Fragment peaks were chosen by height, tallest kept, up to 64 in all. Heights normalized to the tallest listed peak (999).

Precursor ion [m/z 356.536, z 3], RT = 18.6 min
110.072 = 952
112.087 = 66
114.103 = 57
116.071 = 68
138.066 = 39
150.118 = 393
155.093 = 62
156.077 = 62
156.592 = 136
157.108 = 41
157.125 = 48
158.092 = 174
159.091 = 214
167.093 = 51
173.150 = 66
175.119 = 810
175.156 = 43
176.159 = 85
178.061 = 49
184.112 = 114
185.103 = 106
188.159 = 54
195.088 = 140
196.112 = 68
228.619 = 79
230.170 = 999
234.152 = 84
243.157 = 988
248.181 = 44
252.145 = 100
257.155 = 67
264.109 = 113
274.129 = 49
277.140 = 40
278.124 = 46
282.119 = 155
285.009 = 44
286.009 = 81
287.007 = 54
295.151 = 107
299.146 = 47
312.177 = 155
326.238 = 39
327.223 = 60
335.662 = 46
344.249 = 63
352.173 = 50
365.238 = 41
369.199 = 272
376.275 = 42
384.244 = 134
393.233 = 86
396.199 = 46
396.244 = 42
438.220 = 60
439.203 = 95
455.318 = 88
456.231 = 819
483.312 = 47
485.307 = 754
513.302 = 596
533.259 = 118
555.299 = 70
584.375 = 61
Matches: {"(tmt)-PWVSGHR": "99%"}
Chemical formula: C46[13C]4H75N14[15N]O11
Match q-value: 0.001
Protein's organism: Homo sapiens
Ions assigned: 110.07 [imm(H)], 112.09 [imm(R-NH3)], 156.59 [y2(2+)], 157.11 [y1-H2O], 158.09 [y1-NH3], 159.09 [imm(W)], 167.09 [int. GH-CO], 175.12 [y1], 185.10 [y3(2+)], 195.09 [int. GH], 228.62 [y4(2+)], 230.17 [tag ion], 264.11 [int. SGH-H2O], 282.12 [int. SGH], 295.15 [y2-NH3], 312.18 [y2], 327.22 [b1], 352.17 [y3-NH3], 369.20 [y3], 438.22 [y4-H2O], 439.20 [y4-NH3], 456.23 [y4], 485.31 [a2], 513.30 [b2], 555.30 [y5], 584.38 [a3]

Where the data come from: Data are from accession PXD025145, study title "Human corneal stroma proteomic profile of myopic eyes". Species sampled: Homo sapiens. Sample details: run type: fraction series; material: corneal stroma tissue (surgical lenticule); clinical group: myopia; tmt channels: low myopia (3 pools) and high myopia (3 pools); fraction: fraction 14. Protein cleavage by trypsin. Spectra were recorded on Q Exactive using HCD fragmentation.